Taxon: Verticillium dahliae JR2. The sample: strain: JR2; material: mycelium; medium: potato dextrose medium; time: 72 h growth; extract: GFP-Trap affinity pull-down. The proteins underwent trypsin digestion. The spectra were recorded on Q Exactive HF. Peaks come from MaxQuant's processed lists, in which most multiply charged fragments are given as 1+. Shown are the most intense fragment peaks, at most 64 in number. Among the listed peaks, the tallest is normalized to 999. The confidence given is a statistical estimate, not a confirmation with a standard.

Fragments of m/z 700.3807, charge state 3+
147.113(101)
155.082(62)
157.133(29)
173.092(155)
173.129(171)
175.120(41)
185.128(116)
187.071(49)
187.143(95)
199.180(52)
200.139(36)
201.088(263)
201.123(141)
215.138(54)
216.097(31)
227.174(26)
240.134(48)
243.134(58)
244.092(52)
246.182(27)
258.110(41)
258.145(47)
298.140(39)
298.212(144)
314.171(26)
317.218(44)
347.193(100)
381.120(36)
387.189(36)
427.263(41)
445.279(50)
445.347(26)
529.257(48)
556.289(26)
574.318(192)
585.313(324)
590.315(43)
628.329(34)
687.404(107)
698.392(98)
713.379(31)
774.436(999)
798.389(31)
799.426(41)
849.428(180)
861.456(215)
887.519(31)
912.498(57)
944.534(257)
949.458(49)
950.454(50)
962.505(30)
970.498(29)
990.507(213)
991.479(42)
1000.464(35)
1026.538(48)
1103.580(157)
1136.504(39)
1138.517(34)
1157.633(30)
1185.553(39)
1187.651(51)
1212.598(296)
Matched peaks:
| m/z | ion |
|---|---|
| 147.11 | y1 |
| 173.09 | a2 |
| 173.13 | internal-IS-CO |
| 187.07 | internal-GE |
| 201.09 | b2 |
| 201.12 | internal-IS |
| 215.14 | internal-EL-CO |
| 240.13 | internal-EK-H2O |
| 243.13 | internal-EL |
| 244.09 | internal-GGE |
| 246.18 | y2 |
| 258.11 | internal-EQ |
| 258.15 | internal-EK |
| 314.17 | b3 |
| 317.22 | y3 |
| 387.19 | internal-EGIS |
| 427.26 | y4-H2O |
| 445.28 | y4 |
| 574.32 | y5 |
| 585.31 | y12-H2O^2 |
| 687.40 | y6 |
| 774.44 | y7 |
| 799.43 | b7 |
| 887.52 | y8 |
| 912.50 | b8 |
| 944.53 | y9 |
| 1026.54 | b10 |
| 1212.60 | b12 |
Proposed peptide: AELEKLDLGGEGISLEQAVK
Estimated confidence: 0.99
Mods: none; Calculated mass: 2098.1158 Da; Error: +2.1 ppm; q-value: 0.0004; Source protein: Proteasome subunit alpha type (BJF96_g10124, A0A2J8E1K4); Species: Verticillium dahliae; Neutral mass: 2098.120 Da; Stretches of unproven order: A1-E2, E4-D7